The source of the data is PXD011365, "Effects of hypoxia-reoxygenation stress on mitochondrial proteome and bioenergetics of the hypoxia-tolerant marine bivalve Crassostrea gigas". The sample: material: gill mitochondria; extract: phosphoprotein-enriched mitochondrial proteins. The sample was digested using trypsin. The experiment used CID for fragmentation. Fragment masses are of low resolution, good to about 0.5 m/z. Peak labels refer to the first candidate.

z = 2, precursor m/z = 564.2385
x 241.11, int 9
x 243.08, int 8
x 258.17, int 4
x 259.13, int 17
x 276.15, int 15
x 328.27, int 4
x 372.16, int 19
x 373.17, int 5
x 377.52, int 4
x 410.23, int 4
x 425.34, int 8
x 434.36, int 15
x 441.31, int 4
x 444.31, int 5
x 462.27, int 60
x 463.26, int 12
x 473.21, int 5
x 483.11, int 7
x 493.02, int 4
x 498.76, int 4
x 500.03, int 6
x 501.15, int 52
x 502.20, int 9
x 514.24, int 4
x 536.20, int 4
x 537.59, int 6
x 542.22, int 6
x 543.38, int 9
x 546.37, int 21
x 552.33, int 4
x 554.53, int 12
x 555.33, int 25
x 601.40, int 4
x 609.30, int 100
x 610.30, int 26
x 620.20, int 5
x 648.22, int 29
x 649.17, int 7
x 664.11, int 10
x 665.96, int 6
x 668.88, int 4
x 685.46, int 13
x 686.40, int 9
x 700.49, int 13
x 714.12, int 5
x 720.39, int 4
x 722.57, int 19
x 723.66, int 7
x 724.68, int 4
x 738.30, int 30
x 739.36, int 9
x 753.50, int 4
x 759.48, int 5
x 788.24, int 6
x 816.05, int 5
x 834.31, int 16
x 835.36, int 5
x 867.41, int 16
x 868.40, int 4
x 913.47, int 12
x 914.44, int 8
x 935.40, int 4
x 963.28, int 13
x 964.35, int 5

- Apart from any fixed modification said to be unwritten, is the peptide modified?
  No.

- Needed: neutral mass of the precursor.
  The calculation (m/z − 1.00728) × 2 returns 1126.462 Da.

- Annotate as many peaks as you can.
  609.30 y4 | 462.27 y3 | 501.15 b4-H2O | 738.30 y5 | 648.22 b5-H2O | 610.30 y4 isotope | 555.33 precursor-H2O^2+ | 372.16 b3-H2O | 259.13 y2-NH3 | 867.41 y6 | 834.31 b6-H2O | 434.36 y6^2+ | 276.15 y2 | 963.28 b7-H2O | 463.26 y3 isotope | 502.20 b4-H2O isotope | 739.36 y5 isotope | 425.34 y6-H2O^2+ | 243.08 b2-H2O | 649.17 b5-H2O isotope | 835.36 b6-H2O isotope | 964.35 b7-H2O isotope | 444.31 y3-H2O | 373.17 b3-H2O isotope | 258.17 y2-H2O | 720.39 y5-H2O | 868.40 y6 isotope

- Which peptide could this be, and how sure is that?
  EMEEFWEK
Est. probability: 99%

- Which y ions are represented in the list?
  y2, y3, y4, y5 and y6.

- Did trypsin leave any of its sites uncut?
  Count: 0.